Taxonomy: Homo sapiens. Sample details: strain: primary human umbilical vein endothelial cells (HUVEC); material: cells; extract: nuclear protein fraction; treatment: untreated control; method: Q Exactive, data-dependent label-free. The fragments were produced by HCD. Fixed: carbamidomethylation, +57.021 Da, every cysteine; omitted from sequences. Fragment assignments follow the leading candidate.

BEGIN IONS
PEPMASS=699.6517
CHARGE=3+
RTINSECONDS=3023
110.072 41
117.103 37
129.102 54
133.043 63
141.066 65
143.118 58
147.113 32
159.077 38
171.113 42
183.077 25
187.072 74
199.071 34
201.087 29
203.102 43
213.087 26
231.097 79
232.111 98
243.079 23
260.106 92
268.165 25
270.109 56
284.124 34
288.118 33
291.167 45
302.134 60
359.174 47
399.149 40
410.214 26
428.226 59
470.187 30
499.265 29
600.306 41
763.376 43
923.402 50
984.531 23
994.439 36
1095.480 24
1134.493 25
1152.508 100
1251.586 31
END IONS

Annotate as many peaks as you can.
y1 +K at 147.113; y3 +SG at 291.167; y4 +H at 428.226; y5 +A at 499.265; y6 +T at 600.306; y7 +Y at 763.376; y8 +C at 923.402; y9 +A at 994.439; y10 +T at 1095.480; y11 +G at 1152.508; y12 +V at 1251.586; b2 +AD at 187.072; b3 +T at 288.118; y1-H2O at 129.102; y4-H2O at 410.214; y11-H2O at 1134.493; b3-H2O at 270.109; b4-H2O at 399.149; b5-H2O at 470.187; a2 at 159.077; int AV-CO at 143.118; int AV at 171.113; int EA-H2O at 183.077; int EA at 201.087; int TE-CO at 203.102; int TE-H2O at 213.087; int TE at 231.097; int VC-CO at 232.111; int VC at 260.106; int TEA-H2O at 284.124; int TEA at 302.134; int VVC at 359.174; imm(H) at 110.072; imm(C(cam)) at 133.043

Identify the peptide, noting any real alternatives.
ADTEAVVCVGTACYTAHSGK (almost certain)

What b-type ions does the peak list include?
b2 and b3.

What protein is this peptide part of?
Complement component C1q receptor (CD93, Q9NPY3), residues 24 to 43.

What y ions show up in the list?
y1, y3, y4, y5, y6, y7, y8, y9, y10, y11 and y12.